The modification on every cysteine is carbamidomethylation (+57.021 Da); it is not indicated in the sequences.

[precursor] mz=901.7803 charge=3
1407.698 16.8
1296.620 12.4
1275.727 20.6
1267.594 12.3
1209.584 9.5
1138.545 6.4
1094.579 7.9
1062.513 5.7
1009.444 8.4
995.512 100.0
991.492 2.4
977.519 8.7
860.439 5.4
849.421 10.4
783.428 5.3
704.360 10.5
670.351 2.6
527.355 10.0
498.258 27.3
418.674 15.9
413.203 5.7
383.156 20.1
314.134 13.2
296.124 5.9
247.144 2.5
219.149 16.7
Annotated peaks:
670.351 y6
783.428 y7
995.512 y9
498.258 y9++
1094.579 y10
1407.698 y13
704.360 y13++
247.144 b2
1062.513 b9
1209.584 b10
1296.620 b11
977.519 y9-H2O
219.149 a2
296.124 int. PSE-H2O
314.134 int. PSE
413.203 int. PSEV
Interpretation: VFDDGKWTLFSPSEVPDLHDLTGK
Confidence: strong, 90%
PTMs: none
Intensity explained: 69%
Cleavages seen: 8 of 23
From protein: Ribonucleoside-diphosphate reductase (nrdA, Q88NM8)
Taxon: Pseudomonas putida

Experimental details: Organism(s): Pseudomonas putida KT2440. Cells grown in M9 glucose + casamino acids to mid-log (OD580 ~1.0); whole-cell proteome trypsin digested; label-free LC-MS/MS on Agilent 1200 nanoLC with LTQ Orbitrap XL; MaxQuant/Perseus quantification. Digestion of the proteins employed trypsin. Spectra were acquired on LTQ Orbitrap XL.